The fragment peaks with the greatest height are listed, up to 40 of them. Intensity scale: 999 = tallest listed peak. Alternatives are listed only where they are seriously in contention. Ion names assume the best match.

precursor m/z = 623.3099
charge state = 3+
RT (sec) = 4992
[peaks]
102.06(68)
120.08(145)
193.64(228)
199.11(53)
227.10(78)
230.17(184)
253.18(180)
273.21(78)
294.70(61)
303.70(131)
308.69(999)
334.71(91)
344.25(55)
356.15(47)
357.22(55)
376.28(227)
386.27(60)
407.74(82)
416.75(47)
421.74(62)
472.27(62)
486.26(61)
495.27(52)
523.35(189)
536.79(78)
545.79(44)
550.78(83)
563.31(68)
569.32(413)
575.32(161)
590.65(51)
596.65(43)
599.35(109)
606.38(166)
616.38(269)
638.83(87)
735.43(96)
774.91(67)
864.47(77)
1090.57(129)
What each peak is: 376.28 [y1], 523.35 [y2], 386.27 [b1], 193.64 [b1(2+)], 606.38 [y3-64], 735.43 [y4-64], 864.47 [y5-64], 1090.57 [y7-64], 616.38 [b3-98], 308.69 [b3-98(2+)], 357.22 [b4-98(2+)], 421.74 [b5-98(2+)], 486.26 [b6-98(2+)], 550.78 [b7-98(2+)], 590.65 [p-98(3+)], 199.11 [internal PE-28], 227.10 [internal PE], 356.15 [internal PEE], 102.06 [E immonium], 120.08 [F immonium], 230.17 [intact tag]
ID: [+229.1629]-RFT[+79.9663]PEEEM[+15.9949]FK[+229.1629] [almost certain]
PTMs: a TMT 6/10/11-plex tag on the N-terminus, phosphorylation on T3, oxidation on M8 and a TMT 6/10/11-plex tag on K10
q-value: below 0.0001
Protein: Ankyrin-2 (Ank2, Q8C8R3)
Organism: Mus musculus

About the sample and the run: The biological source of the sample is Mus musculus. The sample: method: TMT labelled, phosphopeptide enrichment, LC-MS/MS. The digesting enzyme was trypsin. Fragmented using HCD.